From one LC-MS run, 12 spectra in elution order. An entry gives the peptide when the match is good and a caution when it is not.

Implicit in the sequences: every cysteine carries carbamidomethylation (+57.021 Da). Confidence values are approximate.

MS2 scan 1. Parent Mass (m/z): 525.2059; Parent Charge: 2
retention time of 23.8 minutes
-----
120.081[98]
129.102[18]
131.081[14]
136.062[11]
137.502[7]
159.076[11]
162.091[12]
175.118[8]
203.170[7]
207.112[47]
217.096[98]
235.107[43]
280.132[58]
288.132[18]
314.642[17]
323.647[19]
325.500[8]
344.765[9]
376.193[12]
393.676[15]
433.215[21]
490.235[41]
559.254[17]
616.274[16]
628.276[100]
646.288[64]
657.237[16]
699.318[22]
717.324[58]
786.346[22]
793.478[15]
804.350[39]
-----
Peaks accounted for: y1 +R at 175.118, y4 +GGS at 376.193, y5 +G at 433.215, y6 +G at 490.235, y7 +S(ph) at 657.237, b2 +FS at 235.107, y7-98 at 559.254, y7-98^2+ at 280.132, y8-98 at 646.288, y8-98^2+ at 323.647, y9-98 at 717.324, y10-98 at 804.350, b2-18 at 217.096, b3-18 at 288.132, a2 at 207.112, internal-SA-28 at 131.081, internal-SA at 159.076, imm(F) at 120.081
Interpretation: FSASS(ph)GGGGSR 99%
Elemental formula: C38H61N14O19P
Calculated monoisotopic mass: 1048.3975 Da
Matched intensity: 71%
Neutral mass: 1048.397 Da
Order not shown by the fragments: F1-S2, A3-S4, G8-S10

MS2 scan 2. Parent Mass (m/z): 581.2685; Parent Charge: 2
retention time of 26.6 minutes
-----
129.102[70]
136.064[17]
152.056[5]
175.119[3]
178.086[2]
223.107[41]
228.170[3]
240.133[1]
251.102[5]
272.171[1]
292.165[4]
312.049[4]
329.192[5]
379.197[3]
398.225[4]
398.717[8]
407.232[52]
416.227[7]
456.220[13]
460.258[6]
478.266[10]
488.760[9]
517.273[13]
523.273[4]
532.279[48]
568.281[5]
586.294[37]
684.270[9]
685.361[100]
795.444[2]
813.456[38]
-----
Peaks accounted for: y1 +R at 175.119, y2 +P at 272.171, y3 +G at 329.192, y4 +S at 416.227, y5 +T at 517.273, y6 +S(ph) at 684.270, y8^2+ +KV at 456.220, b2 +SY at 251.102, b3 +K at 379.197, b4 +V at 478.266, y6-98 at 586.294, y7-98 at 685.361, y8-98 at 813.456, y8-98^2+ at 407.232, y9-98^2+ at 488.760, b4-18 at 460.258, a2 at 223.107, prec-98^2+ at 532.279, internal-KV at 228.170, internal-YK at 292.165
Interpretation: SYKVS(ph)TSGPR 98%
Elemental formula: C46H77N14O19P
Calculated monoisotopic mass: 1160.5227 Da
Matched intensity: 77%
Neutral mass: 1160.522 Da
Order not shown by the fragments: S1-Y2

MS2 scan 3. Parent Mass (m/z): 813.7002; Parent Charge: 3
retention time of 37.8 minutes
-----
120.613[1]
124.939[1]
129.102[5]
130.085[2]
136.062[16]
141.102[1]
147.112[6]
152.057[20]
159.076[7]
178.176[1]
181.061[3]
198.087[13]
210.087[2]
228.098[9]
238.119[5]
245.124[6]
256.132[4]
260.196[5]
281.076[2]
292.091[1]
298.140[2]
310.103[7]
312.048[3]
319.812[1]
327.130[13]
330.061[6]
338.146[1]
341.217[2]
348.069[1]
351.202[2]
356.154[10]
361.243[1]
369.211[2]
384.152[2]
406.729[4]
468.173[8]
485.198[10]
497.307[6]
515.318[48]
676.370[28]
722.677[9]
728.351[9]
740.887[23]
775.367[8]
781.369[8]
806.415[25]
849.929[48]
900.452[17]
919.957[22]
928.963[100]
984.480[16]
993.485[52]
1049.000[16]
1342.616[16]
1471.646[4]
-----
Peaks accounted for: y1 +K at 147.112, y2 +L at 260.196, y3 +T at 361.243, y5 +PG at 515.318, y8^2+ +PAE at 406.729, y14^2+ at 676.370, y15^2+ +E at 740.887, y16^2+ +M at 806.415, y17^2+ +S at 849.929, y18^2+ +T at 900.452, y19^2+ +G at 928.963, y20^2+ +E at 993.485, b2 +TG at 159.076, y1-18 at 129.102, y1-17 at 130.085, y5-18 at 497.307, y19-18^2+ at 919.957, y20-18^2+ at 984.480, y21-17^2+ at 1049.000, b3-98 at 228.098, b4-98 at 356.154, b5-98 at 485.198, internal-PAE at 298.140, internal-PGTL at 369.211
Interpretation: TGS(ph)QEGTSMEGSRPAAPAEPGTLK 90% / T(ph)GSQEGTSMEGSRPAAPAEPGTLK 5%
The site of the modification is ambiguous.
Elemental formula: C96H160N29O41PS
Calculated monoisotopic mass: 2438.0785 Da
Matched intensity: 72%
Neutral mass: 2438.079 Da
Order not shown by the fragments: T1-G2, S3-Q4, G11-A16, P17-E19, P20-G21

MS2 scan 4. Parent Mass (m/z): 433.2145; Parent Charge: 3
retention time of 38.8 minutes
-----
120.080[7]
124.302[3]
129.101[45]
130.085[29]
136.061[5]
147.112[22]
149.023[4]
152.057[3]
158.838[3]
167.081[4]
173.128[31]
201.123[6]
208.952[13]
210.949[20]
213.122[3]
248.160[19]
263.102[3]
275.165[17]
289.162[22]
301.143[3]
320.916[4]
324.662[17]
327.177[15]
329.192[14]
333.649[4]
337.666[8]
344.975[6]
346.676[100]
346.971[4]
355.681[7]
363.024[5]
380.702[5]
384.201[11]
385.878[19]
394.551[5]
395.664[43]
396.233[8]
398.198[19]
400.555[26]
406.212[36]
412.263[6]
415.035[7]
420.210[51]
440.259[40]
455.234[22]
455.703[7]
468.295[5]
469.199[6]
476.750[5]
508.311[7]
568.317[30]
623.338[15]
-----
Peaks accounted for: y1 +K at 147.112, y2 +T at 248.160, y4 +FL at 508.311, y5 +D at 623.338, y6^2+ +H at 380.702, b6^2+ at 395.664, b7^2+ +F at 469.199, y1-18 at 129.101, y1-17 at 130.085, b3-98 at 327.177, b4-98 at 440.259, b5-98^2+ at 289.162, b6-98^2+ at 346.676, b7-98^2+ at 420.210, b8-98^2+ at 476.750, prec-98^3+ at 400.555, internal-DF at 263.102, imm(F) at 120.080
Interpretation: RTS(ph)IHDFLTK 65% / RT(ph)SIHDFLTK 35%
The site of the modification is ambiguous.
Neutral mass: 1296.622 Da

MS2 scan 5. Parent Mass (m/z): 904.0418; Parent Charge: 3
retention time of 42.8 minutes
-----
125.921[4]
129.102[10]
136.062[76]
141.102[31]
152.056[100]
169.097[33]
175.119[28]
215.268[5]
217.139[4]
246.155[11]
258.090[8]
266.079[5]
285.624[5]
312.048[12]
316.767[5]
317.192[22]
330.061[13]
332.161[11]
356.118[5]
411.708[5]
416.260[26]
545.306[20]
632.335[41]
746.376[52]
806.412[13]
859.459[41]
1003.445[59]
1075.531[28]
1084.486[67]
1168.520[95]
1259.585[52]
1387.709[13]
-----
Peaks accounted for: y1 +R at 175.119, y2 +A at 246.155, y3 +A at 317.192, y4 +V at 416.260, y5 +E at 545.306, y6 +S at 632.335, y7 +N at 746.376, y8 +L at 859.459, y10 +SE at 1075.531, y12-98 at 1259.585, y19-98^2+ at 1003.445, b3-18 at 258.090, internal-PA-28 at 141.102, internal-PA at 169.097, internal-PAY at 332.161
Interpretation: GSMPAYSGNNMDKS(ph)DSELNSEVAAR 75% / GSMPAYS(ph)GNNMDKSDSELNSEVAAR 10% / GSMPAYSGNNMDKSDS(ph)ELNSEVAAR 5%
The site of the modification is ambiguous.
Neutral mass: 2709.104 Da

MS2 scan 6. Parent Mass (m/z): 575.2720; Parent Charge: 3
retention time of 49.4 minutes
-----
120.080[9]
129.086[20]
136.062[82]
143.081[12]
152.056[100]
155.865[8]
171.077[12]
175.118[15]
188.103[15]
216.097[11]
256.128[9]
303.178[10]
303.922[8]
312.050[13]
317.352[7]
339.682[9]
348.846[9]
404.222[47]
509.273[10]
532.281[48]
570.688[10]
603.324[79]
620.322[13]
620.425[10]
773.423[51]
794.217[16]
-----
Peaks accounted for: y1 +R at 175.118, y3 +AG at 303.178, y4 +T at 404.222, y5 +Q at 532.281, y6 +A at 603.324, y8 +GL at 773.423, b2 +NT at 216.097, a2 at 188.103, internal-PAS at 256.128
Interpretation: NTPASAS(ph)LEGLAQTAGR 50% / NTPAS(ph)ASLEGLAQTAGR 25% / NT(ph)PASASLEGLAQTAGR 10%
The site of the modification is ambiguous.
Neutral mass: 1722.794 Da

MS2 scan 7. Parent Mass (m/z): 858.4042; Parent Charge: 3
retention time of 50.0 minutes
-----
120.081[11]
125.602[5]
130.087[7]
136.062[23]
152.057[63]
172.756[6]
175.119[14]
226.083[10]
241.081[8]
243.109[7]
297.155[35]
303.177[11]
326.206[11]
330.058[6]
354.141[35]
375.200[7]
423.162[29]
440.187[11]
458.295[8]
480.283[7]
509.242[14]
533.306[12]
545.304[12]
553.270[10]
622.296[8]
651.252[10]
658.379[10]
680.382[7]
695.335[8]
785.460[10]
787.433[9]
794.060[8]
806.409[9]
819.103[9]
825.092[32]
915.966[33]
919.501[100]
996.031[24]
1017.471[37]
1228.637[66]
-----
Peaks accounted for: y1 +R at 175.119, y2 +Q at 303.177, y4 +EI at 545.304, y6 +EL at 787.433, b2 +QN at 243.109, b5 +S(ph)QL at 651.252, b2-17 at 226.083, b4-98 at 440.187, b5-98 at 553.270, internal-PAQ at 297.155
Interpretation: QNS(ph)QLPAQVQNGPSQEELEIQR 90%
Elemental formula: C103H170N33O42P
Calculated monoisotopic mass: 2572.1919 Da
Matched intensity: 17%
Neutral mass: 2572.191 Da
Order not shown by the fragments: Q1-N2, S3-L5, P6-E16, E17-L18, E19-I20

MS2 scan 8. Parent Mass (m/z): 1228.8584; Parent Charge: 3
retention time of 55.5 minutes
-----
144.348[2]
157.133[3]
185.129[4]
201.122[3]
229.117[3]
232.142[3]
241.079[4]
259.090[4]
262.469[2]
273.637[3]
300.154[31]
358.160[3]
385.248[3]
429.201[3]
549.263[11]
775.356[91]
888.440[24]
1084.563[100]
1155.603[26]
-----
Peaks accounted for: y2 +GR at 232.142, y5 +STE at 549.263, y7 +PE at 775.356, y8 +L at 888.440, y10 +PV at 1084.563, y11 +A at 1155.603, b2 +LA at 185.129, b3 +D at 300.154, a2 at 157.133, internal-DL-28 at 201.122, internal-DL at 229.117, internal-DLE at 358.160, internal-ADLE at 429.201
Interpretation: LADLEEES(ph)ESWDNSEAEEEEKAPVLPESTEGR 30% / LADLEEESES(ph)WDNSEAEEEEKAPVLPESTEGR 30% / LADLEEESESWDNS(ph)EAEEEEKAPVLPESTEGR 30%
The site of the modification is ambiguous.
Neutral mass: 3683.553 Da

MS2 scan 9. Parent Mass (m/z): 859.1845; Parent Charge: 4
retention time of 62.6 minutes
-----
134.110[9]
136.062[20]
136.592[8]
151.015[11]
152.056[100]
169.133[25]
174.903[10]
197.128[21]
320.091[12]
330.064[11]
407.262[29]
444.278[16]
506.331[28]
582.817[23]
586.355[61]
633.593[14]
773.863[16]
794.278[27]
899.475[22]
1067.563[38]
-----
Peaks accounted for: y5 at 586.355, y8 +PTD at 899.475, y10 +PA at 1067.563, y11^2+ +P at 582.817, b2 +VP at 197.128, b5 +PVL at 506.331, a2 at 169.133, internal-PPVL at 407.262
Interpretation: VPPVLPAPLTPHGTS(ph)PVGPPT(ph)PPPAPTDPQLTK 25% / VPPVLPAPLT(ph)PHGTSPVGPPT(ph)PPPAPTDPQLTK 15% / VPPVLPAPLT(ph)PHGTS(ph)PVGPPTPPPAPTDPQLTK 10% / something unlisted 50%
The site of the modification is ambiguous.
Neutral mass: 3432.709 Da

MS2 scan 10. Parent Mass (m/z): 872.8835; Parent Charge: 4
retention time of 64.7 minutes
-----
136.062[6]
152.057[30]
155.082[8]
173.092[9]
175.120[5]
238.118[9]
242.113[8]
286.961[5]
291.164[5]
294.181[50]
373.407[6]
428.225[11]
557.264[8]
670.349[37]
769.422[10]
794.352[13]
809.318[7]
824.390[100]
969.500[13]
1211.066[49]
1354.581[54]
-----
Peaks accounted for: y3 +SGK at 291.164, y4 +H at 428.225, y5 +E at 557.264, y6 +L at 670.349, y7 +V at 769.422, y9 +AE at 969.500, b2 +AT at 173.092, b2-18 at 155.082, b3-18 at 242.113
Interpretation: ATSSSNPSS(ph)PAPDWYKDFVTDADAEVLEHSGK 25% / ATSSSNPS(ph)SPAPDWYKDFVTDADAEVLEHSGK 5% / ATS(ph)SSNPSSPAPDWYKDFVTDADAEVLEHSGK 5% / ATSSS(ph)NPSSPAPDWYKDFVTDADAEVLEHSGK 5% / something unlisted 60%
The site of the modification is ambiguous.
Neutral mass: 3487.505 Da

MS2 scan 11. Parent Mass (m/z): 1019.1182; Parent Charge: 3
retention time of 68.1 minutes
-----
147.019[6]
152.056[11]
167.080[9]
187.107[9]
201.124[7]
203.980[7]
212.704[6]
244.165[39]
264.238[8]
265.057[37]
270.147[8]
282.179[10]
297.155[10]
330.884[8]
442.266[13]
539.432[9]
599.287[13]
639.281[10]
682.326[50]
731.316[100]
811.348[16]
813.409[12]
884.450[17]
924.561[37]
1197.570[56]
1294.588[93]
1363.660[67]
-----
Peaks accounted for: y2 +PK at 244.165, y4 +PT at 442.266, y7 +NQE at 813.409, y8 +A at 884.450, y11 +PDT at 1197.570, y11^2+ at 599.287, y13^2+ +PS(ph) at 731.316, b2 +SL at 201.124, y13-98 at 1363.660, y13-98^2+ at 682.326, b3-98 at 270.147, b8-98 at 811.348, internal-SV at 187.107, internal-S(ph)P at 265.057
Interpretation: SLS(ph)PEDAESLSVLSVPS(ph)PDTANQEPTPK 60% / S(ph)LSPEDAESLSVLSVPS(ph)PDTANQEPTPK 10% / SLSPEDAESLS(ph)VLSVPS(ph)PDTANQEPTPK 10% / SLSPEDAES(ph)LSVLSVPS(ph)PDTANQEPTPK 5% / something unlisted 15%
The site of the modification is ambiguous.
Neutral mass: 3054.333 Da

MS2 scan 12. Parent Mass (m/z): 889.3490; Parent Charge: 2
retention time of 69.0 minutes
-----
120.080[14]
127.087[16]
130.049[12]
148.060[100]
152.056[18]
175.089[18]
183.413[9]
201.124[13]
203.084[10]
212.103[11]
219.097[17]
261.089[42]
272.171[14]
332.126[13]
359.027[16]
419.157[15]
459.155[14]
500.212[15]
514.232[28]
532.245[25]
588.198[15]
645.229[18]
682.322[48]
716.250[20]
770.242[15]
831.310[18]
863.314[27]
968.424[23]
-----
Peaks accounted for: y1 +E at 148.060, y2 +A at 219.097, b2 +AM at 203.084, b3 +E at 332.126, b4 +S at 419.157, b5 +L at 532.245, y1-18 at 130.049, y8-98 at 863.314, b5-18 at 514.232, a2 at 175.089, internal-SL at 201.124, internal-ME at 261.089
Interpretation: AMESLVSVMT(ph)DEEGAE 50% / AMESLVS(ph)VMTDEEGAE 40%
The site of the modification is ambiguous.
Neutral mass: 1776.683 Da

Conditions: Origin (species): Homo sapiens. The sample: material: cancer cell line. The sample was digested using trypsin. Tandem mass spectra were obtained on Q Exactive Plus.